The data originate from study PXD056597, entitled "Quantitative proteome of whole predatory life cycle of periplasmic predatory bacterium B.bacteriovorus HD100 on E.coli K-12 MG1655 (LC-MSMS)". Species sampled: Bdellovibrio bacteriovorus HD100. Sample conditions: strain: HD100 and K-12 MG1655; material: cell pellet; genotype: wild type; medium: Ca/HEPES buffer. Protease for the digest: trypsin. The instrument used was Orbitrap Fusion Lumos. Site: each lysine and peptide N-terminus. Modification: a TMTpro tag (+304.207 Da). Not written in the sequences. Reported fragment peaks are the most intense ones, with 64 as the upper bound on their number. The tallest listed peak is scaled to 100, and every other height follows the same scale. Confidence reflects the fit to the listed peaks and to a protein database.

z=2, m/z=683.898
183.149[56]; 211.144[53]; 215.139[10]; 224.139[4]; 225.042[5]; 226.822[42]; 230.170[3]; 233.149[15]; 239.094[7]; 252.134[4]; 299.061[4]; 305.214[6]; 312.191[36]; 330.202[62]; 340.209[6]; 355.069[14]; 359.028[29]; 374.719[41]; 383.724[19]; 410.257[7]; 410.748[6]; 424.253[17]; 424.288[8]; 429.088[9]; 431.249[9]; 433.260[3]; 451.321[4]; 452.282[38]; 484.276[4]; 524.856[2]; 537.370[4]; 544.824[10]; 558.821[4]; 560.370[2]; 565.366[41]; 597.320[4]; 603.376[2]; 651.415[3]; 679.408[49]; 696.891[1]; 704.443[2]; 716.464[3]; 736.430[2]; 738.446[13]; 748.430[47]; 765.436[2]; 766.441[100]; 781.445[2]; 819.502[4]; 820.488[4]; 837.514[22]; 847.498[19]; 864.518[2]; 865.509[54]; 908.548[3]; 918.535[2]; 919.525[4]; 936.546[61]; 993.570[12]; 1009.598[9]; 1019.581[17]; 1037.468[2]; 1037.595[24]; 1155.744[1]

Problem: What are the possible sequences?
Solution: FLNSVATPLT
Assignment confidence: high, 99%

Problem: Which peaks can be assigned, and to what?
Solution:
766.441  b4
330.202  y3
936.546  b6
183.149  PL-CO internal
865.509  b5
211.144  PL internal
679.408  b3
748.430  b4-H2O
565.366  b2
452.282  b1
312.191  y3-H2O
1037.595  b7
837.514  a5
847.498  b5-H2O
1019.581  b7-H2O
233.149  y2
738.446  a4
215.139  y2-H2O
431.249  y4
1009.598  a7
424.288  a1
305.214  tag ion
919.525  b6-NH3
484.276  y5-H2O
537.370  a2
908.548  a6
651.415  a3
918.535  b6-H2O

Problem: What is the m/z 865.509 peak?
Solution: Identity of m/z 865.509: b5 - the first 5 residues (FLNSV), charge 1+.

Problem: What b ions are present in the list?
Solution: b1, b2, b3, b4, b5, b6 and b7.

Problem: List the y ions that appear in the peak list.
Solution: y2, y3 and y4.

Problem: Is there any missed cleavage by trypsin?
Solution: No.